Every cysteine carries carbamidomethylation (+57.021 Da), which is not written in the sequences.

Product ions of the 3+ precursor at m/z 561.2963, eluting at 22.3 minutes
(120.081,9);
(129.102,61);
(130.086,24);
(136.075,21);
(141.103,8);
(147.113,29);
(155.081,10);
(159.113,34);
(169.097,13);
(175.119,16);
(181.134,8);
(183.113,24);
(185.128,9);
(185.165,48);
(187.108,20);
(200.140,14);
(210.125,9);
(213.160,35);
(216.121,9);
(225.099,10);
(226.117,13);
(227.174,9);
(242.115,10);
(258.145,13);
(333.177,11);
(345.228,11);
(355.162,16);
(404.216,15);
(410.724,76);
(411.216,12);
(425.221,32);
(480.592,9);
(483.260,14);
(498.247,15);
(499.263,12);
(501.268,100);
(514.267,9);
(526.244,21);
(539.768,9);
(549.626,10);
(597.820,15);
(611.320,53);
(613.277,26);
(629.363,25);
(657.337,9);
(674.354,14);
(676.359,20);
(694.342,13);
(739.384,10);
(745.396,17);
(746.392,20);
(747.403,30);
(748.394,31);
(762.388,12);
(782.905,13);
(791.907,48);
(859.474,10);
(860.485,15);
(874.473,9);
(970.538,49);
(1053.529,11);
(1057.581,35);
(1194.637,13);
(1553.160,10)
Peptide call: VSGPFHSPMLKPAGEK, probability 99%
PTMs: none
Formula: C76H120N20O21S
Error: +0.8 ppm
Cleavages seen: 10 of 15
Protein's organism: Anaerostipes caccae
Observed mass: 1680.867 Da
Stretches of unproven order: G3-F5, P8-L10, G14-E15
Labelled peaks:
imm F 120.08
y1-H2O 129.10
y1-NH3 130.09
y1 147.11
int(GP) 155.08
a2 159.11
b2-H2O 169.10
b2 187.11
int(HS) 225.10
b3-H2O 226.12
int(SGP) 242.12
y2-H2O 258.15
y3 333.18
int(PAGE) 355.16
y4 404.22
y5-H2O 483.26
y14(3+) 499.26
y5 501.27
y11(2+) 597.82
y6 629.36
b7-H2O 694.34
y14-H2O(2+) 739.38
y14(2+) 748.39
y15-H2O(2+) 782.91
y15(2+) 791.91
y9 970.54
b10 1053.53
y10 1057.58
y11 1194.64

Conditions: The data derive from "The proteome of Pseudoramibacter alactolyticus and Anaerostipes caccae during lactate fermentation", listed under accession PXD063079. The study covers Anaerostipes caccae and Pseudoramibacter alactolyticus. Sample conditions: material: cells; time: mid-exponential phase. Digestion was done with trypsin. The instrument was Q Exactive, and the fragmentation method was HCD.